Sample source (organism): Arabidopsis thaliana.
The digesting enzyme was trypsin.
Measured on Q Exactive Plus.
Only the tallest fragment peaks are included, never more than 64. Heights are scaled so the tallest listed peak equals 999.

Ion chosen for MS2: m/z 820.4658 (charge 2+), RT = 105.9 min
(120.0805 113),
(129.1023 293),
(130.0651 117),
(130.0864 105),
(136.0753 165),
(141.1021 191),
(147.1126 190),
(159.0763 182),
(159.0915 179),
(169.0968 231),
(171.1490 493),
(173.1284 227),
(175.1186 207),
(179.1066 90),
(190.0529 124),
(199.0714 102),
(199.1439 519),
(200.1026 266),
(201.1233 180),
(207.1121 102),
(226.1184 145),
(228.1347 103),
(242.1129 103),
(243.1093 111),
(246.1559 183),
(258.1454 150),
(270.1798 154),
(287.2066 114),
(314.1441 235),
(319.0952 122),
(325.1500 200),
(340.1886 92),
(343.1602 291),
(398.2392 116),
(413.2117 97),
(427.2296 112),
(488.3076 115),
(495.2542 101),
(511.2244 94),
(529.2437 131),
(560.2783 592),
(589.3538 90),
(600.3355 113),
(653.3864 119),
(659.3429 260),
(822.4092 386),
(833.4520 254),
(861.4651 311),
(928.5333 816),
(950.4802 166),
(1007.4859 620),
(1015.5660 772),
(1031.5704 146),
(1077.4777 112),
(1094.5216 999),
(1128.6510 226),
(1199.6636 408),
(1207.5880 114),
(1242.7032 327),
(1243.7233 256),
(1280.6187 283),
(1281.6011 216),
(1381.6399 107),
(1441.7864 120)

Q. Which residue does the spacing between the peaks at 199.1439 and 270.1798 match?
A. The two peaks differ by 71.0359; this matches alanine (A), residue mass 71.0371.

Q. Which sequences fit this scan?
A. VVAQNLSPELTLVEK (prob. 0.99)

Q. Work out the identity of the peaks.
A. {"129.1023": "y1-H2O", "130.0864": "y1-NH3", "147.1126": "y1", "171.1490": "a2", "199.1439": "b2", "258.1454": "y2-H2O", "270.1798": "b3", "314.1441": "int AQN", "340.1886": "int PEL", "398.2392": "b4", "413.2117": "int VAQN", "427.2296": "int AQNL", "488.3076": "y4", "495.2542": "b5-NH3", "589.3538": "y5", "653.3864": "int PELTLV", "928.5333": "y8", "1015.5660": "y9", "1128.6510": "y10", "1242.7032": "y11", "1441.7864": "y13"}

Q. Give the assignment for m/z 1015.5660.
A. At m/z 1015.5660 the ion is y9, which denotes the last 9 residues (SPELTLVEK), charge 1+.